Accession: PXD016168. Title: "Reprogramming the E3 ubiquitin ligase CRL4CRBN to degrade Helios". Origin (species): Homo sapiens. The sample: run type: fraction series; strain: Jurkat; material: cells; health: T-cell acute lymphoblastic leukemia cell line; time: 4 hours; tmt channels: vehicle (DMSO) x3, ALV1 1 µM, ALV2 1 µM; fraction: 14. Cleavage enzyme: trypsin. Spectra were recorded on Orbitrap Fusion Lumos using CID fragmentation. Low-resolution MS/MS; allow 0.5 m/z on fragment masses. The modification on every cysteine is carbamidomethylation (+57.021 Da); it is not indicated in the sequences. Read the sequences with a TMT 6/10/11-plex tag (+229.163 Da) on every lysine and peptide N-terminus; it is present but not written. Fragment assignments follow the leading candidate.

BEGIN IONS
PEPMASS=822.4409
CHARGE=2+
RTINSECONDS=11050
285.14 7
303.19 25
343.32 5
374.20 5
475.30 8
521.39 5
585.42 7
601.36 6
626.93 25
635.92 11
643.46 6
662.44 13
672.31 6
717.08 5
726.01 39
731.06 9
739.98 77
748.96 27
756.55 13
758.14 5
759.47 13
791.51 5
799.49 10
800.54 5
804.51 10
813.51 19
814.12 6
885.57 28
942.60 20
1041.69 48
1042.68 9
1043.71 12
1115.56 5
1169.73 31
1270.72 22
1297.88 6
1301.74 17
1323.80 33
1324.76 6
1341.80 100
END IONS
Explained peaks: 303.19: y(2); 374.20: y(3); 475.30: y(4); 759.47: y(7); 1115.56: y(10); 1301.74: y(11); 343.32: b(1); 643.46: b(3); 756.55: b(4); 885.57: b(5); 942.60: b(6); 1041.69: b(7); 1169.73: b(8); 1270.72: b(9); 1341.80: b(10); 739.98: b(11) 2+; 285.14: y(2)-H2O; 585.42: y(5)-H2O; 1323.80: b(10)-H2O; 731.06: b(11)-H2O 2+; 813.51: prec-H2O 2+; 1042.68: b(7) iso1
Assignment: IWNLEGVQTAHF (99%)
Modified residues: only the fixed ones
Theoretical neutral mass: 1642.8670 Da
From protein: Nucleoporin Nup37 (NUP37, Q8NFH4)
Location: 151-162
Organism: Homo sapiens
Neutral mass: 1642.867 Da
Peptide ends: one end was not made by the enzyme